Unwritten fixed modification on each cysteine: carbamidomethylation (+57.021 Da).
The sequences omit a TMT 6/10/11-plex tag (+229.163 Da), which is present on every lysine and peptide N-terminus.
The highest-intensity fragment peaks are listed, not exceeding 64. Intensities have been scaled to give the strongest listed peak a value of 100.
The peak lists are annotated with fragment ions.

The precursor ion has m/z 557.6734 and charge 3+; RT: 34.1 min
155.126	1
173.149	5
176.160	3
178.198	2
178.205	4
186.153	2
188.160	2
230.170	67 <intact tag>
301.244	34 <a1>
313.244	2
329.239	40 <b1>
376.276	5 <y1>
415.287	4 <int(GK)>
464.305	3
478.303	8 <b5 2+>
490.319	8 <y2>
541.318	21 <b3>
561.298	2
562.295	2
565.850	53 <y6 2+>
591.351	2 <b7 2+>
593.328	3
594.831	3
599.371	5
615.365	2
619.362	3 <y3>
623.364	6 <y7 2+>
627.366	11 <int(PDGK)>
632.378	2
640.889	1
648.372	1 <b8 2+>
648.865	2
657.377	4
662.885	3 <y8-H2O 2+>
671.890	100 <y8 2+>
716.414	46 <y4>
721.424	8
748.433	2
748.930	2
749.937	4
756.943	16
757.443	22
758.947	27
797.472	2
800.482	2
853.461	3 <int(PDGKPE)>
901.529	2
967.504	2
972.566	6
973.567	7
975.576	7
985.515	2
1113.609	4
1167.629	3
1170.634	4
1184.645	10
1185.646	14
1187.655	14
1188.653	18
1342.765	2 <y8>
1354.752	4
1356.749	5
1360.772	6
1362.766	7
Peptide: VPDGKPENK
Conf.: secure, 99%
Modifications: only the fixed ones
Calculated mass: 1669.9972 Da
Precursor error: +0.7 ppm
Cleavages seen: 7 of 8
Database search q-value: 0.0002
Source protein: Inorganic pyrophosphatase 2, mitochondrial (Ppa2, Q91VM9)
Taxon: Mus musculus
Stretches of unproven order: G4-K5

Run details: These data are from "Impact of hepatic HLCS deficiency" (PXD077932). Species of origin: Mus musculus. Sample details: run type: fraction series; material: liver; genotype: Hlcs floxed; time: 24 h fasted; tmt mix: eGFP-injected control and iCre-injected Hlcs liver knockout; fraction: 6. The sample was digested using trypsin. Precursors were fragmented using HCD; instrument: Orbitrap Fusion Lumos.